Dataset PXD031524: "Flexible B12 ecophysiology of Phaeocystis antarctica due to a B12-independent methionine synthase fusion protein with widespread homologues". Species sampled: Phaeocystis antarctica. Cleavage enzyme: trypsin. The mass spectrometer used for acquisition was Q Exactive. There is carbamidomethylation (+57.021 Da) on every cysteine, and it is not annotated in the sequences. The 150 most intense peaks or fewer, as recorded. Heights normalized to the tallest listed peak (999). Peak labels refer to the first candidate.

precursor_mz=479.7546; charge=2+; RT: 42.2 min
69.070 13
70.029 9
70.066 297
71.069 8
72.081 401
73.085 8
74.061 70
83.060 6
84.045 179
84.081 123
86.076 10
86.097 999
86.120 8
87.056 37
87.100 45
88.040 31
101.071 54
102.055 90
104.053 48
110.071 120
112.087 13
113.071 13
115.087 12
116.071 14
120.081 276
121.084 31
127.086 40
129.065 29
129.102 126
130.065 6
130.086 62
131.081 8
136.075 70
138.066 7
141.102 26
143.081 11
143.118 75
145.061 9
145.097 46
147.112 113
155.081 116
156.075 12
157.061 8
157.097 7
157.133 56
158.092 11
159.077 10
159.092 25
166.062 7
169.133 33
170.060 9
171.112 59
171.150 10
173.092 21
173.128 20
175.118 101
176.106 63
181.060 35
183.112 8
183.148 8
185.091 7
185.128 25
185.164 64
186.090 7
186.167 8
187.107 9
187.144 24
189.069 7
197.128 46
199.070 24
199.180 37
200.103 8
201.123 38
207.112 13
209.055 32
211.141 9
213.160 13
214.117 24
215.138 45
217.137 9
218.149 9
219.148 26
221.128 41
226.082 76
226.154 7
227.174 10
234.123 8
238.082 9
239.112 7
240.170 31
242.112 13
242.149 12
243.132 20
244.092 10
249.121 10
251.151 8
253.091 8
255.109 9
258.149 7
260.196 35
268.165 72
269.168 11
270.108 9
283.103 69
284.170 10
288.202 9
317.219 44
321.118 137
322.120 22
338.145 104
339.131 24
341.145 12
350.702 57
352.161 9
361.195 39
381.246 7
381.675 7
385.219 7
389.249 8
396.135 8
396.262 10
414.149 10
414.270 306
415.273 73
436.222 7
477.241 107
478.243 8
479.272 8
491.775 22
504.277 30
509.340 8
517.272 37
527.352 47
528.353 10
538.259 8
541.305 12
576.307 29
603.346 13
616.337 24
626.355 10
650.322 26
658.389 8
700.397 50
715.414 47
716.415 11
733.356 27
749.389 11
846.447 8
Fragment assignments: 70.066 Imm-P, 71.069 Imm-P isotope, 84.045 Imm-E-H2O, 84.081 Imm-K-NH3, 86.097 Imm-L/I, 87.056 Imm-N, 87.100 Imm-L/I isotope, 102.055 a1, 104.053 Imm-M, 129.102 y1-H2O, 130.086 y1-NH3, 147.112 y1, 226.082 b2-H2O, 244.092 b2, 260.196 y2, 268.165 int IPG, 269.168 int IPG isotope, 283.103 b3-H2O, 317.219 y3, 381.246 int IPGI, 396.262 y4-H2O, 414.270 y4, 415.273 y4 isotope, 527.352 y5, 528.353 y5 isotope, 658.389 y6, 715.414 y7, 716.415 y7 isotope
ID: ENGMIPGIK (prob. 0.99)
Modified residues: none
Chemical formula: C41H71N11O13S
Precursor error: -0.7 ppm
Share of listed intensity explained: 45%
Bond coverage: 7 of 8
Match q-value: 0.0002
From protein: fructose-bisphosphate aldolase (PANT1444_LOCUS10603, A0A7S0EM56)
Location: 114-122
Organism: Phaeocystis antarctica
Residues whose order the peaks leave open: E1-N2